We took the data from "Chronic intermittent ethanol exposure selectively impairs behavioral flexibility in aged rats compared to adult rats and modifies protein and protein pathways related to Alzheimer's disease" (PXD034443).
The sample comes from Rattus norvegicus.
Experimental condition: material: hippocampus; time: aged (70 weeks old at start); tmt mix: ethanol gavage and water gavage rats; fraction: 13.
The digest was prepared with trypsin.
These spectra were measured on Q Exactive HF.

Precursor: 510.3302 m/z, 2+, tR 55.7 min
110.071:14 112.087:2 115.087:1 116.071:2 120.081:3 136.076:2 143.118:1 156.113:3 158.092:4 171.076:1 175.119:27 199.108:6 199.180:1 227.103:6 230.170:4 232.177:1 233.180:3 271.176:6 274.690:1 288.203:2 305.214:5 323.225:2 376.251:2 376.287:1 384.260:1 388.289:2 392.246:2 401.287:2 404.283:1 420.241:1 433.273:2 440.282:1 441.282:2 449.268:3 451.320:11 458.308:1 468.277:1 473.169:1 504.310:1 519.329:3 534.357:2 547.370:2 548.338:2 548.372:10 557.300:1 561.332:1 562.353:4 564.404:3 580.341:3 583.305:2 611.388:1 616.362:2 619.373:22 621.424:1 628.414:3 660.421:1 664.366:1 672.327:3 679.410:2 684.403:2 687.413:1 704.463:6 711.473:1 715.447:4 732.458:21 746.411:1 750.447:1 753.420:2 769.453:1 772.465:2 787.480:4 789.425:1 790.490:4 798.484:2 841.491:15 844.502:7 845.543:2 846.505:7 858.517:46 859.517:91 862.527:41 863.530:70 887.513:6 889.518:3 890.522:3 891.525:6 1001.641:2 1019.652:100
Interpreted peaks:
- 1019.652: precursor
- 175.119: y1
- 619.373: b4
- 732.458: b5
- 704.463: a5
- 271.176: y2-NH3
- 305.214: intact tag
- 158.092: y1-NH3
- 562.353: b3
- 449.268: b2
- 628.414: y6
- 401.287: y3
- 112.087: Imm-R-NH3
- 288.203: y2
- 845.543: b6
- 392.246: b1
- 441.282: y4-NH3
- 534.357: a3
- 458.308: y4
- 384.260: y3-NH3
- 611.388: y6-NH3
Rank 1: [+304.2071]-SGLGLLR (confidence 0.95)
Molecular formula: C39[13C]7H83N11[15N]2O12
Precursor error: -0.1 ppm
Intensity explained: 33%
Bonds covered: 6 of 6
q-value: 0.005
Protein's organism: Rattus norvegicus
Measured neutral mass: 1018.646 Da